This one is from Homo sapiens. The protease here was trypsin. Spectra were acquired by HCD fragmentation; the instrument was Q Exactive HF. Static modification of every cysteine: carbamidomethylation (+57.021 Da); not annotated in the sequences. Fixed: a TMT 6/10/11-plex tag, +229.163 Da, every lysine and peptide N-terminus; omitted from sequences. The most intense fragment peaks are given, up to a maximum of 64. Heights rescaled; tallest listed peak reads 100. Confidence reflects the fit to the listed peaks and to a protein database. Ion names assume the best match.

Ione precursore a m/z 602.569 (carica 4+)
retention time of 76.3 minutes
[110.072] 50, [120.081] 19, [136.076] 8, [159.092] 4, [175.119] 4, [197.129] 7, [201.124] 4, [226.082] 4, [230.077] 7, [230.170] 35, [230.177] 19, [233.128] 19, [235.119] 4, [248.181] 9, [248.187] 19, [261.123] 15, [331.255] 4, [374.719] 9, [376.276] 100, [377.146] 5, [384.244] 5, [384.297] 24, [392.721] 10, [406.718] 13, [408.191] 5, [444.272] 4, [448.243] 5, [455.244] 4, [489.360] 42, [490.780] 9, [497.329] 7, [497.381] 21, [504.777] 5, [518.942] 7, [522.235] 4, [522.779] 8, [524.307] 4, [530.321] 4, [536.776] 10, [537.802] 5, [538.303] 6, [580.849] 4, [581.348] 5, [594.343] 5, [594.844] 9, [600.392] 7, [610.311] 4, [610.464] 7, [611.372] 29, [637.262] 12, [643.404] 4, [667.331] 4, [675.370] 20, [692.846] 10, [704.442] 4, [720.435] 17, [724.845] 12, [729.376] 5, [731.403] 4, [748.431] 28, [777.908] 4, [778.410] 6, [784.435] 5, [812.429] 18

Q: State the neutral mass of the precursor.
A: 2406.247 Da. Working: subtract the proton mass 1.00728 from the m/z, then multiply by 4.

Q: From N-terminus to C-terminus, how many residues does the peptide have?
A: The peptide is 16 residues long.

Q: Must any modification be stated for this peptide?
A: Yes. Modification(s): oxidation on M1.

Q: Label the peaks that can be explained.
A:
- 376.276: y(1)
- 489.360: y(2)
- 537.802: y(7)²⁺
- 448.243: b(2)
- 675.370: b(4)
- 812.429: b(5)
- 406.718: b(5)²⁺
- 455.244: b(6)²⁺
- 536.776: b(7)²⁺
- 610.311: b(8)²⁺
- 667.331: b(9)²⁺
- 724.845: b(10)²⁺
- 600.392: y(3)-NH3
- 384.244: b(2)-CH4SO
- 497.329: b(3)-CH4SO
- 611.372: b(4)-CH4SO
- 748.431: b(5)-CH4SO
- 784.435: a(5)
- 230.077: int. ND
- 233.128: int. PY-CO
- 235.119: int. HP
- 261.123: int. PY
- 377.146: int. FND
- 408.191: int. PYF
- 522.235: int. PYFN
- 637.262: int. PYFND
- 110.072: Imm-H
- 120.081: Imm-F
- 136.076: Imm-Y
- 230.170: tag ion

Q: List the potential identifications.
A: M[Oxidation]ALNHPYFNDLDNQIK
Match confidence: confident

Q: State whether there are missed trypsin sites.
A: Zero missed sites.